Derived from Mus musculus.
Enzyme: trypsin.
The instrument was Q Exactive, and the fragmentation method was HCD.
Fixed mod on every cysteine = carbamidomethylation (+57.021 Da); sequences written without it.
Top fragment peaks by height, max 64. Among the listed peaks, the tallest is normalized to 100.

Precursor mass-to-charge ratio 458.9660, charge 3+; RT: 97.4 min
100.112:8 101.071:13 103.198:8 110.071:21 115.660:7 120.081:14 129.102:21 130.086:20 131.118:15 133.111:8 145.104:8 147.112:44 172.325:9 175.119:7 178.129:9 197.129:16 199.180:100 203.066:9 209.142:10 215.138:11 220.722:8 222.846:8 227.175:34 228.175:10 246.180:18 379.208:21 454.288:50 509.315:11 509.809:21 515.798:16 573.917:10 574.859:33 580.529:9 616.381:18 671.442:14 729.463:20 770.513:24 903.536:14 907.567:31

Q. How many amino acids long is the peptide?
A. 12 amino acid residues.

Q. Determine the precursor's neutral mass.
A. By the relation M = (m/z − 1.00728) × 3, M is 1373.876 Da.

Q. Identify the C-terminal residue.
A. Lysine, symbol K.

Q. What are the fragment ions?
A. 147.11 (y1 +K), 246.18 (y2 +V), 671.44 (y6), 770.51 (y7 +V), 907.57 (y8 +H), 454.29 (y8^2), 574.86 (y10^2 +LQ), 227.18 (b2 +LI), 903.54 (b8), 129.10 (y1-H2O), 130.09 (y1-NH3), 509.81 (y9-NH3^2), 199.18 (a2), 379.21 (int. LQH), 101.07 (Q immonium), 110.07 (H immonium)

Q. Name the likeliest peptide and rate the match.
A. LILQHVQALLVK
Reliability: confident

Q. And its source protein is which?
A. Retinal-specific phospholipid-transporting ATPase ABCA4 (Abca4, O35600), residues 1349 to 1360.